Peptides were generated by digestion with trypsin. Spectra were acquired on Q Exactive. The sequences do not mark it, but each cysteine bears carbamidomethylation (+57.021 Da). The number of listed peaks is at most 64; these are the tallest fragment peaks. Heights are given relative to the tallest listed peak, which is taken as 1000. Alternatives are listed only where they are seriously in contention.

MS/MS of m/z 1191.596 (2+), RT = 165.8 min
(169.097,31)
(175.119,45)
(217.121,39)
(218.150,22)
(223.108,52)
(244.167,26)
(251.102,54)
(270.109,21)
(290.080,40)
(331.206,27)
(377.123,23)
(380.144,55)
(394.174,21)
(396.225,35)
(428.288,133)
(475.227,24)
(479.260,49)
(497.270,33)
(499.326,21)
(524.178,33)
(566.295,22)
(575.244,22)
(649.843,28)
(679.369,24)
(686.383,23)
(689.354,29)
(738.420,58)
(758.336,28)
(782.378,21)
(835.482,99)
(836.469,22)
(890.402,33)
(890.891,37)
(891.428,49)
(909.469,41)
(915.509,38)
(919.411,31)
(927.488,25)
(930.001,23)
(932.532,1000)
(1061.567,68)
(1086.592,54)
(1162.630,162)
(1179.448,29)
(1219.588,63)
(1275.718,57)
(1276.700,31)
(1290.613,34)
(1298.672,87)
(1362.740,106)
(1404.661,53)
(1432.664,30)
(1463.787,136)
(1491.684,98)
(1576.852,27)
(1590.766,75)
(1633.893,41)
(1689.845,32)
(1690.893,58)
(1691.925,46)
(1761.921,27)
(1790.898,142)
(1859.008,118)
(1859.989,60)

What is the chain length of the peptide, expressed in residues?
Residues: 24.

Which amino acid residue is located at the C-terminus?
Arginine, written R.

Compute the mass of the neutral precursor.
The calculation (m/z − 1.00728) × 2 returns 2381.177 Da.

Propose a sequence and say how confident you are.
FSCEPAGGLTSLTEPPPGPGVGVR (prob. 99%)

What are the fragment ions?
y10	932.532
y12	1162.630
y15	1463.787
y20	1859.008
y14	1362.740
y9	835.482
y11	1061.567
y8	738.420
y18	1690.893
y13	1275.718
y1	175.119
y17	1633.893
CE internal	290.080
y10-17	915.509
PAGGL internal	396.225
PAGGLT internal	497.270
b4	524.178
PA internal	169.097
b9	919.411
b14-18	1432.664
y3	331.206
y16	1576.852
y19	1761.921
y20^2+	930.001
b3-18	377.123

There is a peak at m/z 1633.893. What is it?
The annotation at m/z 1633.893 is y17, which stands for the last 17 residues (GLTSLTEPPPGPGVGVR), charge 1+.

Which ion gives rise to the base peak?
m/z 932.532 is assigned as y10, that is, the last 10 residues (PPPGPGVGVR), charge 1+.

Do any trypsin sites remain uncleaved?
The peptide contains none.

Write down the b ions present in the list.
b4 and b9.